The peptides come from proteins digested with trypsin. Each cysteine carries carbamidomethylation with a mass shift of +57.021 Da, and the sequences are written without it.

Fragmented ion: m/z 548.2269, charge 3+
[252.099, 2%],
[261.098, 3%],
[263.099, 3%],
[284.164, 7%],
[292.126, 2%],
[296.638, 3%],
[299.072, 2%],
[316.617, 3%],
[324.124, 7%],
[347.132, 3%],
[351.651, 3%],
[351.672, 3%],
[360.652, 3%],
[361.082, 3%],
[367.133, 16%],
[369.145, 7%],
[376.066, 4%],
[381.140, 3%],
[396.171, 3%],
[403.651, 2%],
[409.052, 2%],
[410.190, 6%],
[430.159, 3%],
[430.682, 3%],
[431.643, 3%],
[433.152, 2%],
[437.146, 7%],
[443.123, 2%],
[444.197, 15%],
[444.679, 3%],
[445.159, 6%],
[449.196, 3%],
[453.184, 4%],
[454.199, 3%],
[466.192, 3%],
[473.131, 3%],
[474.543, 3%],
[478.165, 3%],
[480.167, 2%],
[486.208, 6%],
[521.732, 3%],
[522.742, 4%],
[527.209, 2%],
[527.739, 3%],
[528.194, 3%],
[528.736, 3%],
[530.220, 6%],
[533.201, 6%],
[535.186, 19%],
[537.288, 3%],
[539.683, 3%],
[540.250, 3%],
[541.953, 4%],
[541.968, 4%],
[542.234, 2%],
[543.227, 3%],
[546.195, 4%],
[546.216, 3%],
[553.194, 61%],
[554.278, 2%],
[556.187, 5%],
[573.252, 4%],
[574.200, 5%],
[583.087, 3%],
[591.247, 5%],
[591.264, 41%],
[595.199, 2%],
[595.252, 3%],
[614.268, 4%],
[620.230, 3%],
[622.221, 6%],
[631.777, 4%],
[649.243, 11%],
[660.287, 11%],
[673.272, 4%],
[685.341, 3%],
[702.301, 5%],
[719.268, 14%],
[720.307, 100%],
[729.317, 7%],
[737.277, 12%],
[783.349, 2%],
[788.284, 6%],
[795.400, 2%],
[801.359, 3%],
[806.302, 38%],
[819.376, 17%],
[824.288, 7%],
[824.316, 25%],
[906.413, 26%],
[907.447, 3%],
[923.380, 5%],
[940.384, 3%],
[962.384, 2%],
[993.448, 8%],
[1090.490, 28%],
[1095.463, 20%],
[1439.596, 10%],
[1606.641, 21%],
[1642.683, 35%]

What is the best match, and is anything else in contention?
GEHGGDPSSVEFCHK (high, 99%)

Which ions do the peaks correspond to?
y5 720.307, b6 553.194, y4 591.264, b9-18 806.302, precursor 1642.683, y9 1090.490, y7 906.413, b9 824.316, b6-18 535.186, y6 819.376, internal-HGGD 367.133, y3 444.197, b8-18 719.268, b8 737.277, y12^2 660.287, y13-17 1439.596, y8 993.448, internal-EFC 437.146, b8^2 369.145, b3 324.124, y2 284.164, internal-FCH 445.159, y13^3 486.208, y6^2 410.190, b12-18^2 591.247, b10 923.380, internal-EFCH 574.200, y5-18 702.301, y11^2 631.777, y4-18 573.252, b10-18^2 453.184, b7-18^2 316.617, y5-18^2 351.651, y5^2 360.652, y6-18 801.359, precursor-18^3 542.234, b9-18^2 403.651